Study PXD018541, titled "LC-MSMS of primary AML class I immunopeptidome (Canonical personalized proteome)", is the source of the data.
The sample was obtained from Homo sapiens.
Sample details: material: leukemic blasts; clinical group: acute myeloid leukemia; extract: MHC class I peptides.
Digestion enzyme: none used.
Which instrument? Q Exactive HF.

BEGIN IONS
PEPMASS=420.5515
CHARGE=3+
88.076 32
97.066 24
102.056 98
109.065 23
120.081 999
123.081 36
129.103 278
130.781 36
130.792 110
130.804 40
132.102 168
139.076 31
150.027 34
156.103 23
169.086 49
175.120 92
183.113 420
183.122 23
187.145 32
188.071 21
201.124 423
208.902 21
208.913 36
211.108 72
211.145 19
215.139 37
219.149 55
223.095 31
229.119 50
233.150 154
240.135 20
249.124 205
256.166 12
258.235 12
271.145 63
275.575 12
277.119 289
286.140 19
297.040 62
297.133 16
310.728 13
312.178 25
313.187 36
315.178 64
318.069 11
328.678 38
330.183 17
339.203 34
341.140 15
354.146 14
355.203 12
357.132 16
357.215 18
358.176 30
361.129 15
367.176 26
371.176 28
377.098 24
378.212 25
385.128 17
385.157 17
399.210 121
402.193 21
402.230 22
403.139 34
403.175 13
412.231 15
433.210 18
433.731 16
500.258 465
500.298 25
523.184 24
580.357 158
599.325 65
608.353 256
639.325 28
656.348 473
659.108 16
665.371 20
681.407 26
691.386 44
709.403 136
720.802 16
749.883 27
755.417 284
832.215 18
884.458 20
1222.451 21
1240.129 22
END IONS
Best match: EVFEVGVTSHR, probability 99%
Theoretical neutral mass: 1258.6306 Da
Bonds covered: 9 of 10
Protein: Ras-related GTP-binding protein C (RRAGC, Q9HB90)
Neutral mass: 1258.633 Da
Order not fixed by the main ion series: E1-V2
Peaks accounted for: 102.056: a1, 120.081: imm(F), 175.120: y1, 201.124: a2, 211.108: b2-H2O, 229.119: b2, 249.124: internal FE-CO, 256.166: internal VGV, 277.119: internal FE, 286.140: internal EVG, 312.178: y2, 328.678: y6++, 357.215: internal VGVT, 358.176: b3-H2O, 378.212: y7++, 399.210: y3, 433.210: internal FEVG, 433.731: y8-H2O++, 500.258: y4, 599.325: y5, 639.325: y6-NH3, 656.348: y6, 755.417: y7, 884.458: y8